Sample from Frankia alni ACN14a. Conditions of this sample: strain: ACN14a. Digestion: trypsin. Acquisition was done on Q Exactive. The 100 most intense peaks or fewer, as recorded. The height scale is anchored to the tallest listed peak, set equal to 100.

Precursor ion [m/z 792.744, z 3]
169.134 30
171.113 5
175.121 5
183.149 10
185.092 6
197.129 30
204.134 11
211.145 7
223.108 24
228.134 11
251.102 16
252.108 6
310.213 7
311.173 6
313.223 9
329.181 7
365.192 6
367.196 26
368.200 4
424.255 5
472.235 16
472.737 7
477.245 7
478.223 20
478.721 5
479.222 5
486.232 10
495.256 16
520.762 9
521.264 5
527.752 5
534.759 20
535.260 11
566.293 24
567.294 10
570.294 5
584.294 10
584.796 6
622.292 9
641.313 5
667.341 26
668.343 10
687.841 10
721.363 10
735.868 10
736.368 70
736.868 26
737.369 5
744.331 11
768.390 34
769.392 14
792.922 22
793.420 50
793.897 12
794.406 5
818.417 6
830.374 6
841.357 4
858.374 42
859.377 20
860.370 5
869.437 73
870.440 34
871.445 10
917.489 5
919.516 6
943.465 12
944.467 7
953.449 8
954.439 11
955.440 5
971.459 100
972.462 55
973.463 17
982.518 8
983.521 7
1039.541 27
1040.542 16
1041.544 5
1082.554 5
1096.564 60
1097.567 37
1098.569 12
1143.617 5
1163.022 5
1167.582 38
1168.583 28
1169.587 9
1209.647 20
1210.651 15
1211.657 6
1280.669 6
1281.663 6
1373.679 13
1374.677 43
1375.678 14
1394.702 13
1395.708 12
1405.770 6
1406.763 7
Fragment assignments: 169.134 (internal PV-CO) | 171.113 (internal IG) | 183.149 (internal IP-CO) | 197.129 (internal PV) | 204.134 (y(2)) | 211.145 (internal IP) | 223.108 (a(2)) | 228.134 (internal NI) | 251.102 (b(2)) | 252.108 (internal HN) | 310.213 (internal IPV) | 329.181 (internal GGIT) | 365.192 (internal HNI) | 367.196 (y(3)) | 368.200 (y(3) 13C) | 424.255 (internal NIPV) | 477.245 (y(4)-H2O) | 486.232 (b(8)++) | 495.256 (y(4)) | 534.759 (b(9)++) | 535.260 (b(9)++ 13C) | 566.293 (y(5)) | 567.294 (y(5) 13C) | 584.294 (b(10)++) | 584.796 (b(10)++ 13C) | 667.341 (y(6)) | 668.343 (y(6) 13C) | 744.331 (b(6)) | 768.390 (y(7)) | 769.392 (y(7) 13C) | 830.374 (a(7)) | 858.374 (b(7)) | 859.377 (b(7) 13C) | 869.437 (y(8)) | 870.440 (y(8) 13C) | 871.445 (y(8) 13C2) | 943.465 (a(8)) | 944.467 (a(8) 13C) | 953.449 (b(8)-H2O) | 954.439 (b(8)-NH3) | 955.440 (b(8)-NH3 13C) | 971.459 (b(8)) | 972.462 (b(8) 13C) | 973.463 (b(8) 13C2) | 982.518 (y(9)) | 983.521 (y(9) 13C) | 1039.541 (y(10)) | 1040.542 (y(10) 13C) | 1041.544 (y(10) 13C2) | 1096.564 (y(11)) | 1097.567 (y(11) 13C) | 1098.569 (y(11) 13C2) | 1167.582 (b(10)) | 1168.583 (b(10) 13C) | 1169.587 (b(10) 13C2) | 1209.647 (y(12)) | 1210.651 (y(12) 13C) | 1211.657 (y(12) 13C2) | 1280.669 (b(11)) | 1281.663 (b(11) 13C) | 1394.702 (b(13)) | 1395.708 (b(13) 13C) | 1405.770 (y(14)) | 1406.763 (y(14) 13C)
Best hit: SYVEQHNIPVIGGITTTAQYGK
How sure: firm, 99%
Mods: none | Monoisotopic mass: 2375.2121 Da | Intensity explained: 72% | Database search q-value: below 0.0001 | From protein: Branched-chain amino acid transport system substrate-binding protein (FRAAL3391, Q0RKC3) | Position in protein: 137-158 | Order not shown by the fragments: S1-Y2, V3-H6, G21-K22